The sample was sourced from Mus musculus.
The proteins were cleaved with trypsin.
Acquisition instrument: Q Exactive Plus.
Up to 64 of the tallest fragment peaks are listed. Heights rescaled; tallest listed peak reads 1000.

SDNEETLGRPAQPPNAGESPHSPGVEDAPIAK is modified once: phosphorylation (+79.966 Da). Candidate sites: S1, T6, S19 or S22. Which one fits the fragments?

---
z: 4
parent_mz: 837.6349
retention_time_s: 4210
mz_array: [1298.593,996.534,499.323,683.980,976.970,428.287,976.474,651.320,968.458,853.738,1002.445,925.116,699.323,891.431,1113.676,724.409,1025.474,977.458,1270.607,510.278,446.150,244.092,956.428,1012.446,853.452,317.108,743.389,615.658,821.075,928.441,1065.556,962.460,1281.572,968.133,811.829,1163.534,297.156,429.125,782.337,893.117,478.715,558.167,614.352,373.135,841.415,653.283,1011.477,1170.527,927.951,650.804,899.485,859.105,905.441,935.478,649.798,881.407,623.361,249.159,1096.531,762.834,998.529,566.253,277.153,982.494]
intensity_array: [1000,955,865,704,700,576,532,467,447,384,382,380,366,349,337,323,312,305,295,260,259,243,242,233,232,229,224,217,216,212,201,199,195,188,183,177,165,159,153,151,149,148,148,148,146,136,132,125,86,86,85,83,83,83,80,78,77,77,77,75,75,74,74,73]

Answer: S22 (SDNEETLGRPAQPPNAGESPHS(ph)PGVEDAPIAK). S22, not S19, is consistent with y_12^2 at 650.804, y_13^2 at 699.323 and y_11 at 1163.534. The observation of y_20^3 at 683.980, y_25^3 at 853.738 and b_12 at 1298.593 is consistent with S22 and inconsistent with T6. Evidence: y_20^3 at 683.980, y_25^3 at 853.738 and b_12 at 1298.593. Fits S22. Does not fit S1.

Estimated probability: 0.98
Identified fragments: 428.287 y_4, 499.323 y_5, 614.352 y_6, 743.389 y_7, 899.485 y_9, 996.534 y_10, 1163.534 y_11, 650.804 y_12^2, 699.323 y_13^2, 1025.474 y_20^2, 683.980 y_20^3, 853.738 y_25^3, 891.431 y_26^3, 925.116 y_27^3, 968.133 y_28^3, 317.108 b_3, 446.150 b_4, 1002.445 b_9, 1170.527 b_11, 1298.593 b_12, 649.798 b_12^2, 1065.556 y_11-H3PO4, 927.951 y_19-H3PO4^2, 976.474 y_20-H3PO4^2, 429.125 b_4-NH3, 558.167 b_5-NH3, 1281.572 b_12-NH3, 1270.607 a_12, 244.092 internal NE, 297.156 internal PAQ, 373.135 internal NEE, 566.253 internal PPNAGE, 976.970 y_20-H3PO4^2 iso1